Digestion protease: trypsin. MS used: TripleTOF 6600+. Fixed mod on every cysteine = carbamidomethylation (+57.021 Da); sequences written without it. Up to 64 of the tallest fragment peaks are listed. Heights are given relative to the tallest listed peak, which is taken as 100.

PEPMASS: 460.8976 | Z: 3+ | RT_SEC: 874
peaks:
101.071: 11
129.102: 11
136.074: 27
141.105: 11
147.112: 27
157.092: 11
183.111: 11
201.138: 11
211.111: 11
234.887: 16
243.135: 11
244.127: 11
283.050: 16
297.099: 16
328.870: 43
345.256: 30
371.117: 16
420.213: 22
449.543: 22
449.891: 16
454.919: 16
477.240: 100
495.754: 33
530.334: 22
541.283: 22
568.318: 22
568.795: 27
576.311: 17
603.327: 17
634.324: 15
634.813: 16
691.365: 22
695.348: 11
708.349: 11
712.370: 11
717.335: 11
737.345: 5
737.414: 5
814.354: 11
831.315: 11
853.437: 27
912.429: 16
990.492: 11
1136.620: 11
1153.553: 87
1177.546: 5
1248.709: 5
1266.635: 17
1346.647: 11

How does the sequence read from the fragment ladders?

With m/z 460.8976 and charge 3+, the precursor has a neutral mass of 1379.671 Da.

In the y series, reading runs from the C-terminus and begins at water plus a proton (19.018):
y1 147.112: +128.094 = K
y3 345.256: +198.144 = a mass that would fit V + V
y5 603.327: +258.071 = a mass that would fit E + E
y7 853.437: +250.110 = a gap, perhaps S + Y
y8 990.492: +137.055 = H
y9 1153.553: +163.061 = Y
y10 1266.635: +113.082 = L/I
From the last y ion to the intact peptide (MH+): 114.04 = N

Together the steps give NLYH{250.110}{258.071}{198.144}K, with each open stretch written as its mass. Each L may be isoleucine.

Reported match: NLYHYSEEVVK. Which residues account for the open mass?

250.110: YS, 250.095 by calculation
258.071: EE, 258.085 by calculation
198.144: VV, 198.137 by calculation
Total: 1379.672 Da calculated, 1379.671 Da from the precursor.

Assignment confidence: 0.99
Labelled peaks: 147.112 -> y1, 345.256 -> y3, 603.327 -> y5, 853.437 -> y7, 990.492 -> y8, 495.754 -> y8++, 1153.553 -> y9, 1266.635 -> y10, 129.102 -> y1-H2O, 211.111 -> b2-NH3, 136.074 -> Imm-Y